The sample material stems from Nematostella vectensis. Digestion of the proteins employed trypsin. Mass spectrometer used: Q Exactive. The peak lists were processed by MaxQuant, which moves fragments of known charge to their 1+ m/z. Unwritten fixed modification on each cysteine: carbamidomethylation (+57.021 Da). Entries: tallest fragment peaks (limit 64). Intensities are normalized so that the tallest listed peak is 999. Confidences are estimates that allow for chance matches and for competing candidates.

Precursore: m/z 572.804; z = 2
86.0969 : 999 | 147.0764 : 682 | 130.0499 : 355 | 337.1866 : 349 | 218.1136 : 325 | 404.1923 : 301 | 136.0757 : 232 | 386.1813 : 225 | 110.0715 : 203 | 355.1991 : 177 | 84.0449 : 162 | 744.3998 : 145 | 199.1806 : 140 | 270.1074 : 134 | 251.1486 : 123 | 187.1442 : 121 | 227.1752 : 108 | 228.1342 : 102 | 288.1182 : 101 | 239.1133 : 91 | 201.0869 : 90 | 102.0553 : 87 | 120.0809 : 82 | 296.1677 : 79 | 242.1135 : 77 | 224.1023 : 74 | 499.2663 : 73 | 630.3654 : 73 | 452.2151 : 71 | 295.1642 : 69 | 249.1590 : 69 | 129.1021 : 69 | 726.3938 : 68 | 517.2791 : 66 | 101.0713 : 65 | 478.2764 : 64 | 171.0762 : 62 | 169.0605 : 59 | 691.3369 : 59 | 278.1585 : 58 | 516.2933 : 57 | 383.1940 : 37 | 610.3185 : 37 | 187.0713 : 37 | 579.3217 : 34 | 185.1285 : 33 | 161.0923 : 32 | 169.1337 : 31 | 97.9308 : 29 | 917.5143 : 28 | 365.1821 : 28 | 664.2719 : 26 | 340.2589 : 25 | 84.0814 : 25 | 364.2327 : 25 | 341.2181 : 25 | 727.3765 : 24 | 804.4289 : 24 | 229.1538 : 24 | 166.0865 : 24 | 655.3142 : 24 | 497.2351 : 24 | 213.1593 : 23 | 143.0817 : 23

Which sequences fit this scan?
EGTINLIHTF (99%)

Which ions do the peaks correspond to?
86.10 = imm(L/I), 404.19 = y3, 386.18 = y3-18, 110.07 = imm(H), 84.04 = imm(E-18), 744.40 = y6, 270.11 = b3-18, 288.12 = b3, 102.06 = a1, 120.08 = imm(F), 499.27 = y4-18, 630.37 = y5, 726.39 = y6-18, 517.28 = y4, 478.28 = internal NLIH, 169.06 = b2-18, 383.19 = b4-18, 610.32 = b6-18, 187.07 = b2, 364.23 = internal LIH, 341.22 = internal INL, 727.38 = y6-17, 166.09 = y1, 497.24 = b5-18

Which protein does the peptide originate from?
Arp2/3 complex 34 kDa subunit (NEMVEDRAFT_v1g241492, A7RY65), residues 236 to 245.

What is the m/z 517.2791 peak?
The ion y4 accounts for m/z 517.2791: the last 4 residues (IHTF), charge 1+.

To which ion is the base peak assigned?
m/z 86.0969, ion imm(L/I), the immonium ion of leucine or isoleucine.

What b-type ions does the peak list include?
b2 and b3.